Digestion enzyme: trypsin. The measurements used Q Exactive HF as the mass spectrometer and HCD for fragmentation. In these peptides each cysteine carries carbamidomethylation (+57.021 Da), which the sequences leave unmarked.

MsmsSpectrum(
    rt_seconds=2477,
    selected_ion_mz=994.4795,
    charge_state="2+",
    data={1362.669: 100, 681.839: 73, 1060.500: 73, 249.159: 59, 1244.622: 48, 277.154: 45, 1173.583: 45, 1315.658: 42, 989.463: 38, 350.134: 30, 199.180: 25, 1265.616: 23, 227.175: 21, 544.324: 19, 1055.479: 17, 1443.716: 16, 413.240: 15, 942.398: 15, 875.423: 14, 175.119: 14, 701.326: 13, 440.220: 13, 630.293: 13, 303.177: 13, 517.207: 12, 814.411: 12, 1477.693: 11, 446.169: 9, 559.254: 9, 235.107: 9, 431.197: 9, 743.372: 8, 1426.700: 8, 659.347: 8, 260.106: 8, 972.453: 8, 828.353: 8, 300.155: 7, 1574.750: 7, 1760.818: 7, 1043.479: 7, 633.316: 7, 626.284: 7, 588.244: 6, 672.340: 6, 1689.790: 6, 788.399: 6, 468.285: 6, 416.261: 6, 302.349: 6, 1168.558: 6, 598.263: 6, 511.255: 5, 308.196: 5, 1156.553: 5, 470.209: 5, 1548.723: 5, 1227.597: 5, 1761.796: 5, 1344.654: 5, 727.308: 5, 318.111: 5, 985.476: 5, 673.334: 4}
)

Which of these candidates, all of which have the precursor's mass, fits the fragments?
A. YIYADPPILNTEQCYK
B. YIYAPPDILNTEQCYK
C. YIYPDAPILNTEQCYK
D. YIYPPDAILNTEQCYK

A, sequence YIYADPPILNTEQCYK.

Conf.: 99%
Assignments:
199.18  int. IL-CO
227.18  int. IL
235.11  int. YA
249.16  a2
277.15  b2
308.20  int. PPI
350.13  int. YAD
440.22  b3
470.21  y3
511.26  b4
598.26  y4
626.28  b5
633.32  y10++
673.33  y11-NH3++
681.84  y11++
727.31  y5
828.35  y6
942.40  y7
985.48  parent-H2O++
1055.48  y8
1168.56  y9
1244.62  b11-NH3
1265.62  y10
1344.65  y11-H2O
1362.67  y11
1477.69  y12
1548.72  y13